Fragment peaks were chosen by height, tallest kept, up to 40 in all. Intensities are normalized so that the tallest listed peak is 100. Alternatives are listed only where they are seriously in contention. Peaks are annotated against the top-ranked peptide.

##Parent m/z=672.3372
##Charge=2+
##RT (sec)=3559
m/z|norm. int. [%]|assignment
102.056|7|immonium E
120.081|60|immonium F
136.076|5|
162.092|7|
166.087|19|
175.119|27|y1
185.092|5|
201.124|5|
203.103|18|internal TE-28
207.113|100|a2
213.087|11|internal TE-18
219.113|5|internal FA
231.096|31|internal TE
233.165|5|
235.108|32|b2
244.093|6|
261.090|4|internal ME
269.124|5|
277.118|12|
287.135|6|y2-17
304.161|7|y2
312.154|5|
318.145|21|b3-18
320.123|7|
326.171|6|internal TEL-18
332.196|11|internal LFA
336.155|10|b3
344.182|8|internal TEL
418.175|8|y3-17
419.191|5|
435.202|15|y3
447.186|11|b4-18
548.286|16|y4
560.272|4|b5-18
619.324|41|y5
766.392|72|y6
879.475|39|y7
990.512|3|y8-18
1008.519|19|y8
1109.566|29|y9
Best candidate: SFTELFALMER - 99%
Modifications: none
Precursor error: +0.5 ppm
Matched intensity: 88%
Cleavages seen: 9 of 10
Protein match: Tetratricopeptide repeat protein 29 (TTC29, Q8NA56)
Position in protein: 80-90
Organism: Homo sapiens
Precursor neutral mass: 1342.660 Da
Residues the ladder does not order: S1-F2

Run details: The sample was obtained from Homo sapiens. The sample: material: ejaculated spermatozoa. Cleavage enzyme: trypsin. Fragmentation mode: HCD.